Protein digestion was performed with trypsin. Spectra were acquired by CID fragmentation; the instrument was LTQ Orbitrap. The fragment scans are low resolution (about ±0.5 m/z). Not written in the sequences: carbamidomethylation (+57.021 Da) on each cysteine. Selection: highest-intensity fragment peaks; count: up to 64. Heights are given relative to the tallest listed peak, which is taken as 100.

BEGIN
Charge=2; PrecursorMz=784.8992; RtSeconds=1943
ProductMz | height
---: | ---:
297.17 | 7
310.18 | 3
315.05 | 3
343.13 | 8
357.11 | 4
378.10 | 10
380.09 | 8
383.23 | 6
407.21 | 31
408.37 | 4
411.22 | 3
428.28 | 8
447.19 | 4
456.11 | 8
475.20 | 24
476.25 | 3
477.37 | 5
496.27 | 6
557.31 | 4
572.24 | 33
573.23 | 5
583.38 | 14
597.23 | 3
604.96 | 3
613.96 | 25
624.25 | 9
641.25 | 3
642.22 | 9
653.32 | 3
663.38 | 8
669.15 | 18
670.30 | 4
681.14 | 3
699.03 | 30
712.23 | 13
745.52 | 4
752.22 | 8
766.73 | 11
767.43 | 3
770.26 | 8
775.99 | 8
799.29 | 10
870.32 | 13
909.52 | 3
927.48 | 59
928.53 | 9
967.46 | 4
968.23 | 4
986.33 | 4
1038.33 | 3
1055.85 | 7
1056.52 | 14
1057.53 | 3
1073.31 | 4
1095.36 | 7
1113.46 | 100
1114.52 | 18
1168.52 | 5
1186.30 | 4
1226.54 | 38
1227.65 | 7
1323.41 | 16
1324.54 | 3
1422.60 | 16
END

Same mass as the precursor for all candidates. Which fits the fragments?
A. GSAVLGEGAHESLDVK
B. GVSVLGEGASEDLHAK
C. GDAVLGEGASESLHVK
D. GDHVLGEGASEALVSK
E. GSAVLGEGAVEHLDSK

GDAVLGEGASESLHVK, candidate C. Match counts for b and y ions: 8 for A, 18 for B, 23 for C, 5 for D and 5 for E.

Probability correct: 99%
Fragment annotation: y3 383.23 | y4 496.27 | y5 583.38 | y6 712.23 | y7 799.29 | y8 870.32 | y9 927.48 | y10 1056.52 | y11 1113.46 | y11^2 557.31 | y12 1226.54 | y12^2 613.96 | y13^2 663.38 | y14^2 699.03 | b4 343.13 | b5 456.11 | b7 642.22 | b9 770.26 | b11 986.33 | b12 1073.31 | b14 1323.41 | b15 1422.60 | y9-H2O 909.52 | y10-H2O 1038.33 | y11-H2O 1095.36 | b7-H2O 624.25 | b8-H2O 681.14 | b9-H2O 752.22 | b13-H2O 1168.52 | a4 315.05 | a5 428.28 | parent-H2O^2 775.99 | y9 13C 928.53 | y10 13C 1057.53 | y11 13C 1114.52 | y12 13C 1227.65 | b14 13C 1324.54